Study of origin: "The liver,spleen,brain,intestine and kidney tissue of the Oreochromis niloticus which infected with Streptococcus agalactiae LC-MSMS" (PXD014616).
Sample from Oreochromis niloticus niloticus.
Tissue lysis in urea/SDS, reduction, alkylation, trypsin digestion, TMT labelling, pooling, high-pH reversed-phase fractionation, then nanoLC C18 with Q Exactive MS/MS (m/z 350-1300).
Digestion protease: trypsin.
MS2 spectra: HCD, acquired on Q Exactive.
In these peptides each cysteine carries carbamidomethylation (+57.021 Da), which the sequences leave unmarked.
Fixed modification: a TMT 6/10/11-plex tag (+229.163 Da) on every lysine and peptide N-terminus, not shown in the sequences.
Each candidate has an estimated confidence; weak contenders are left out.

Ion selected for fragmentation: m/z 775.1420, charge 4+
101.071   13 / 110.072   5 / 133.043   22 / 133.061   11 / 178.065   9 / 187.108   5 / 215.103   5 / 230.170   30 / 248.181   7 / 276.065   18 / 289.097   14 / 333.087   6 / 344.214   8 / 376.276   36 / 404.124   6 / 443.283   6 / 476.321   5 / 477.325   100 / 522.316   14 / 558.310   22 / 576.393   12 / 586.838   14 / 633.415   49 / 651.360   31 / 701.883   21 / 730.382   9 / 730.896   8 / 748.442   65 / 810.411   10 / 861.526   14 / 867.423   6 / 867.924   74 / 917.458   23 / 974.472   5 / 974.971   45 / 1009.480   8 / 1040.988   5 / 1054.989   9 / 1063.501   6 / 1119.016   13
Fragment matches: y1 +K 376.28 | y2 +T 477.33 | y3 +V 576.39 | y4 +G 633.42 | y5 +D 748.44 | y6 +I 861.53 | b1 +N 344.21 | b2 +V 443.28 | b3 +D 558.31 | b6^2 +AGK 522.32 | b7^2 +E 586.84 | b8^2 +E 651.36 | b9^2 +T 701.88 | b11^2 +GC 810.41 | b12^2 +D 867.92 | b13^2 +V 917.46 | b14^2 +D 974.97 | b15^2 +C 1054.99 | b16^2 +Q 1119.02 | int VD-CO 187.11 | int VD 215.10 | int CD 276.07 | int CQ 289.10 | int GCD 333.09 | int DCQ 404.12 | imm(Q) 101.07 | imm(C(cam)) 133.04 | tag ion 230.17
Peptide call: NVDAGKEETGCDVDCQIDGVTK - 99%
Theoretical neutral mass: 3096.5312 Da; Error: +2.5 ppm; Intensity explained: 89%; Cleavages seen: 18 of 21; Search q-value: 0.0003; Protein match: Selenoprotein J (LOC100709205, A0A669DU08); Protein positions: 138-159; Measured neutral mass: 3096.539 Da; Order not shown by the fragments: A4-K6, G10-C11